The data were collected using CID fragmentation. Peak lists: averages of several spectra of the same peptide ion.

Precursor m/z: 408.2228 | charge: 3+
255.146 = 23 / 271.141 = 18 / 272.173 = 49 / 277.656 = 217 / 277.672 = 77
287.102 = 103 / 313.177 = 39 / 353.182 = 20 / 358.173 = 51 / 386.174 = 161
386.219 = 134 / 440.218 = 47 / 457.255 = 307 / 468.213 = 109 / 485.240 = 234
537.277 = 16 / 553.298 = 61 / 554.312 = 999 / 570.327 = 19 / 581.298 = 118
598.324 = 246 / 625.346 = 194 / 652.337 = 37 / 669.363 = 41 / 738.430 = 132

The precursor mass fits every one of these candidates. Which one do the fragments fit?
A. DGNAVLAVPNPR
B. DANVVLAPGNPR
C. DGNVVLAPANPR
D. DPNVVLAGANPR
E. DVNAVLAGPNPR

C
Compare the matched b and y ions: 4 for A, 3 for B, 13 for C, 4 for D and 3 for E.

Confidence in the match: secure
Assignments:
255.146	y2-NH3
271.141	internal GNV
272.173	y2
277.656	y5++
287.102	b3
313.177	y6++
358.173	a4
386.174	b4
386.219	y3
457.255	y4
468.213	b5-NH3
485.240	b5
537.277	y5-NH3
554.312	y5
570.327	a6
581.298	b6-NH3
598.324	b6
625.346	y6
652.337	b7-NH3
669.363	b7
738.430	y7